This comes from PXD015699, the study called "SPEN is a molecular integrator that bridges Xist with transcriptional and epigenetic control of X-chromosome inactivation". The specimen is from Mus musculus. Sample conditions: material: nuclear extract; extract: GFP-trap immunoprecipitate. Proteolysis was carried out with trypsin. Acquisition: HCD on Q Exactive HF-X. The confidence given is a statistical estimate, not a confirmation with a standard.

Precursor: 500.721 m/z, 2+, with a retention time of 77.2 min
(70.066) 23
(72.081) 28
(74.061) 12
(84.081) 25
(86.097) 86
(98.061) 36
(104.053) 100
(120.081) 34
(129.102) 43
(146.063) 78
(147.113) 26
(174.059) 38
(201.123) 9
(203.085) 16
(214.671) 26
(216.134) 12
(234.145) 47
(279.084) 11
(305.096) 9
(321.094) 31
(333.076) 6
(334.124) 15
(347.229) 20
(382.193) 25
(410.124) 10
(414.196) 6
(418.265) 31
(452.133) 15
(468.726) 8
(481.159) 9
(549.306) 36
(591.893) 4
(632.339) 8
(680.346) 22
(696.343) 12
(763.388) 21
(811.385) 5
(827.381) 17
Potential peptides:
- [Acetyl]-MM[Oxidation]MMALSK (60%)
- [Acetyl]-MMM[Oxidation]MALSK (30%)
- [Acetyl]-M[Oxidation]MMMALSK (5%)
Too few site-determining ions to place the modification firmly.
Source protein: SWI/SNF-related matrix-associated actin-dependent regulator of chromatin subfamily B member 1 (Smarcb1, Q9Z0H3)
Residues: 1-8
Species: Mus musculus
Fragment assignments, assuming the first: immonium M = 104.053, immonium L/I = 86.097, a1+ = 146.063, y2+ = 234.145, y1-H2O+ = 129.102, b1+ = 174.059, y5+ = 549.306, b2+ = 321.094, y4+ = 418.265, y1+ = 147.113, y7-CH4SO++ = 382.193, immonium K-NH3 = 84.081, y6+ = 680.346, y7-CH4SO+ = 763.388, y3+ = 347.229, y7+ = 827.381, internal MA = 203.085, b3+ = 452.133, internal MMA = 334.124, y2-H2O+ = 216.134, internal M[Oxidation]M = 279.084, internal M[Oxidation]MM = 410.124, y4-NH3++ = 201.123, internal M[Oxidation]MMA = 481.159, y7++ = 414.196